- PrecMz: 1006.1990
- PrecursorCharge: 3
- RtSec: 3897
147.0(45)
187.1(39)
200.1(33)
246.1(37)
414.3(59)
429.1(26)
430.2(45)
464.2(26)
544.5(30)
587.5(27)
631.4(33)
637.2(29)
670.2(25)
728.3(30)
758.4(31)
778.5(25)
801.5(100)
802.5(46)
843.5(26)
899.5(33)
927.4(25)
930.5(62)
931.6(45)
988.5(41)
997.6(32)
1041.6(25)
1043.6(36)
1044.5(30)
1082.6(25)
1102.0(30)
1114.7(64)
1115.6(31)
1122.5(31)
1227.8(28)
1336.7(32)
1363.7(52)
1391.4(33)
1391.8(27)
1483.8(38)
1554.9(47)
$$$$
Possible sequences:
1. VLLEYGDDSVAELGEAQIAIEGLSNIAVK [90%]
Modifications: none; Molecular formula: C133H218N32O47; Monoisotopic mass: 3015.5652 Da; Mass error: +3.3 ppm; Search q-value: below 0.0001; Neutral mass: 3015.575 Da
Annotated peaks:
- 147.0: y(1)
- 246.1: y(2)
- 430.2: y(4)
- 544.5: y(5)
- 631.4: y(6)
- 778.5: y(15)^2
- 801.5: y(8)
- 802.5: y(8) M+1
- 930.5: y(9)
- 931.6: y(9) M+1
- 1043.6: y(10)
- 1044.5: y(10) M+1
- 1114.7: y(11)
- 1115.6: y(11) M+1
- 1227.8: y(12)

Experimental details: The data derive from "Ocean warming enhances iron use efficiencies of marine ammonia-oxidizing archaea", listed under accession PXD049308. Species of origin: Nitrosopumilus maritimus SCM1. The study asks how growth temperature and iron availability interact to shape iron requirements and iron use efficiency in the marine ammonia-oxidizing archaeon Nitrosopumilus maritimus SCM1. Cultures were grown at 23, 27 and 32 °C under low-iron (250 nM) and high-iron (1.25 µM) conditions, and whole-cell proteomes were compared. Sample conditions: strain: SCM1; material: whole cells; medium: trace metal clean medium with 1 mM ammonia. Enzyme: trypsin. MS used: Orbitrap Fusion. Fragment m/z values are accurate only to about 0.5.